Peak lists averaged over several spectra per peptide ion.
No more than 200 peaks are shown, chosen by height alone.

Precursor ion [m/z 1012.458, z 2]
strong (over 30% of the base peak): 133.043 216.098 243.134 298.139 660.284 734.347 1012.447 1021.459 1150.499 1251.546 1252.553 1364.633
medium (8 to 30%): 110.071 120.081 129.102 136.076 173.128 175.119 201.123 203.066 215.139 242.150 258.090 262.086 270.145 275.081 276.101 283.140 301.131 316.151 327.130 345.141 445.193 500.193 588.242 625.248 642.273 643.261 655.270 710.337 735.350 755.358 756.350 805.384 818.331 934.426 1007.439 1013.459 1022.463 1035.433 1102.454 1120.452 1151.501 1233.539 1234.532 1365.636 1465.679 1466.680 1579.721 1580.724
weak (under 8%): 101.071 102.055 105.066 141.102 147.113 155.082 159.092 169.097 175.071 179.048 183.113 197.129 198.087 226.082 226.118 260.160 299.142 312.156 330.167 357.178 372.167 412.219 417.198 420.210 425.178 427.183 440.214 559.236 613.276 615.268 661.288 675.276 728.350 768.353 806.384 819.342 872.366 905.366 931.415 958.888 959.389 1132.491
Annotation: y11 = 1251.546 | b3-H2O = 298.139 | y11 M+1 = 1252.553 | y6 = 734.347 | y9 = 1021.459 | precursor++ = 1012.447 | y2-NH3 = 243.134 | int NT = 216.098 | y12 = 1364.633 | y10 = 1150.499 | b6 = 660.284 | y7 = 805.384 | b6-H2O = 642.273 | y2-H2O = 242.150 | b3 = 316.151 | b4 = 445.193 | y12 M+1 = 1365.636 | b2 = 203.066 | y8 = 934.426 | b6-NH3 = 643.261 | int ENT-H2O = 327.130 | y6 M+1 = 735.350 | y9 M+1 = 1022.463 | y14 = 1579.721 | y13 = 1465.679 | y10 M+1 = 1151.501 | int SL = 201.123 | imm(H) = 110.071 | imm(Y) = 136.076 | y11-NH3 = 1234.532 | int TL = 215.139 | y11-H2O = 1233.539 | int ENT = 345.141 | y13 M+1 = 1466.680 | int SL-CO = 173.128 | b7-H2O = 755.358 | y14 M+1 = 1580.724 | int HY = 301.131 | b7-H2O M+1 = 756.350 | y7 M+1 = 806.384 | b4-H2O = 427.183 | int LEN = 357.178 | y3-NH3 = 330.167 | y10-H2O = 1132.491 | y2 = 260.160 | a2 = 175.071 | imm(Q) = 101.071 | int TL-H2O = 197.129 | y4-NH3 = 417.198 | b6 M+1 = 661.288 | b3-H2O M+1 = 299.142 | int SEAH = 425.178 | b5 = 559.236 | int SL-H2O = 183.113 | imm(E) = 102.055 | int AHY = 372.167 | int NT-H2O = 198.087
Ranking:
#1 DSLENTLTESEAHYSSQL | 0.99
PTMs: none
Elemental formula: C84H130N22O36
Matched intensity: 71%
Organism: Homo sapiens
Order not fixed by the main ion series: D1-S2, H13-S16, Q17-L18

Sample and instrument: The sample derives from Homo sapiens. Fragmentation type: HCD.